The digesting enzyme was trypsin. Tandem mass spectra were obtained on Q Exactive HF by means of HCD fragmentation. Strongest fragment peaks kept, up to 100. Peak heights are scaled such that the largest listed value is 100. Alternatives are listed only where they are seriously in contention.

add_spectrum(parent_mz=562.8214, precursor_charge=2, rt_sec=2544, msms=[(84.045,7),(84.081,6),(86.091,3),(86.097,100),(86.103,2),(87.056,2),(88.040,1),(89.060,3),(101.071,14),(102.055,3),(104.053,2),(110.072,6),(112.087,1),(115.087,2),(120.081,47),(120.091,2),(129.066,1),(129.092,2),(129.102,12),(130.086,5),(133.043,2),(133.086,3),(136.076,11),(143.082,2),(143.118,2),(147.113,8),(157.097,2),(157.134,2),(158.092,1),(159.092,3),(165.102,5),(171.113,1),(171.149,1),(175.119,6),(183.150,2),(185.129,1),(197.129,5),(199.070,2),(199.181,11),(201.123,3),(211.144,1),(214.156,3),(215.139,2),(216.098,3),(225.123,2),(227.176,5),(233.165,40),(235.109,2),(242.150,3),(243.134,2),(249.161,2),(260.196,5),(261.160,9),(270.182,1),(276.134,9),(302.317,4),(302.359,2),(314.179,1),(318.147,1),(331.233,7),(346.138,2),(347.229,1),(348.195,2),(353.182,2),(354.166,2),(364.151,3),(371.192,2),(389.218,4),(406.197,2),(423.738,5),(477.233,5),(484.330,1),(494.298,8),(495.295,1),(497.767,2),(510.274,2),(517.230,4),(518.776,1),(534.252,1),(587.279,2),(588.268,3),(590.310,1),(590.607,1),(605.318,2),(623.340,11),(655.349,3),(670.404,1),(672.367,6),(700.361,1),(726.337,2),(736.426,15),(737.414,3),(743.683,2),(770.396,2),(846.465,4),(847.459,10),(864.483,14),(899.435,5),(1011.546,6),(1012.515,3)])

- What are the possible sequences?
  IFQIEYALK, probability 99%

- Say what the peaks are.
  * 84.05 = Imm-E-H2O
* 84.08 = Imm-K-NH3
* 86.10 = Imm-L/I
* 101.07 = Imm-Q
* 102.06 = Imm-E
* 120.08 = Imm-F
* 129.10 = y1-H2O
* 130.09 = y1-NH3
* 136.08 = Imm-Y
* 147.11 = y1
* 157.13 = int. AL-CO
* 185.13 = int. AL
* 214.16 = int. QI-CO
* 215.14 = int. IE-CO
* 225.12 = int. IE-H2O
* 233.17 = a2
* 235.11 = int. YA
* 242.15 = int. QI
* 243.13 = int. IE
* 260.20 = y2
* 261.16 = b2
* 276.13 = int. FQ
* 331.23 = y3
* 346.14 = int. EYA-H2O
* 353.18 = int. QIE-H2O
* 364.15 = int. EYA
* 371.19 = int. QIE
* 389.22 = b3
* 406.20 = int. IEY
* 423.74 = y7-H2O^2
* 477.23 = int. IEYA
* 494.30 = y4
* 497.77 = y8-NH3^2
* 534.25 = int. QIEY
* 623.34 = y5
* 736.43 = y6
* 846.47 = y7-H2O
* 847.46 = y7-NH3
* 864.48 = y7
* 1011.55 = y8

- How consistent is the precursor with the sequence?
  The error is +0.4 ppm, given a calculated m/z of 562.8211.

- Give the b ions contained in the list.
  b2 and b3.